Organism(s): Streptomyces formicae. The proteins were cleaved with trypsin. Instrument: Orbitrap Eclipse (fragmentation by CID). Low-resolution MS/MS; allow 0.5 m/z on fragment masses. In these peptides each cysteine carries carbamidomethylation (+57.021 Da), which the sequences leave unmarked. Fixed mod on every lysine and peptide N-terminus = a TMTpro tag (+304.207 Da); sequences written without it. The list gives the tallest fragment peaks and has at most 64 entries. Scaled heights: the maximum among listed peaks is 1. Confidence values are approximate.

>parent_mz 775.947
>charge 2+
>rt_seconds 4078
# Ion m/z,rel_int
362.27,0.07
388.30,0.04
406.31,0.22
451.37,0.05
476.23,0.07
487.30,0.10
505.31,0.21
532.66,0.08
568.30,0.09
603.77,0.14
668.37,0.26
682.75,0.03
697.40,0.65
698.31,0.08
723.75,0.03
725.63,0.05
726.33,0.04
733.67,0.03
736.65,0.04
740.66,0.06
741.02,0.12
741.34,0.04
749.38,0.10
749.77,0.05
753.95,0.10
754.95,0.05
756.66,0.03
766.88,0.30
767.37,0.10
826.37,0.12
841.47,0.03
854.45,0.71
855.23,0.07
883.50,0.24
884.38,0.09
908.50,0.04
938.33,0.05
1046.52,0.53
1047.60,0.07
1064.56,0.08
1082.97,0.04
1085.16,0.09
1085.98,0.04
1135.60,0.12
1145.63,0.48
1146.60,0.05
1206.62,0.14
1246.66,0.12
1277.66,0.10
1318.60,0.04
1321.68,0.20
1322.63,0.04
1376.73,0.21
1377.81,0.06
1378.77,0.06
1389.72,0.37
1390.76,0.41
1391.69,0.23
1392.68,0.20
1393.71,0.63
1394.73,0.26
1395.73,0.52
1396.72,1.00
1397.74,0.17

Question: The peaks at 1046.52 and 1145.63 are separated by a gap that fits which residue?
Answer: The distance between the peaks is 99.11, which fits the residue mass of valine (V), 99.07.

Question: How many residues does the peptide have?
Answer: A total of 12 residues.

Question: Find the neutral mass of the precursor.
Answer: 1549.879 Da, which is the difference m/z − 1.00728 multiplied by 2.

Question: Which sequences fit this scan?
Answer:
1) TVYGEPLAAAVR (prob. 0.99)

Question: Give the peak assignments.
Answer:
  854.45 b5
  697.40 y7
  1046.52 y10
  1145.63 y11
  766.88 prec-H2O²⁺
  668.37 b3
  883.50 y9
  406.31 b1
  505.31 b2
  1376.73 b11
  1206.62 b9
  1135.60 b8
  826.37 y8
  1277.66 b10
  487.30 y5 or b2-H2O
  884.38 y9 iso1
  1064.56 b7
  698.31 y7 iso1
  1047.60 y10 iso1
  1377.81 b11 iso1
  1146.60 y11 iso1

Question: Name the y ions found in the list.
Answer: y7, y8, y9, y10 and y11.

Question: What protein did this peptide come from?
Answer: Beta-glucosidase (KY5_2472c, A0A291Q6S7), residues 263 to 274.

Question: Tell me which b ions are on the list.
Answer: b1, b2, b3, b5, b7, b8, b9, b10 and b11.

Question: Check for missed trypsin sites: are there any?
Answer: None.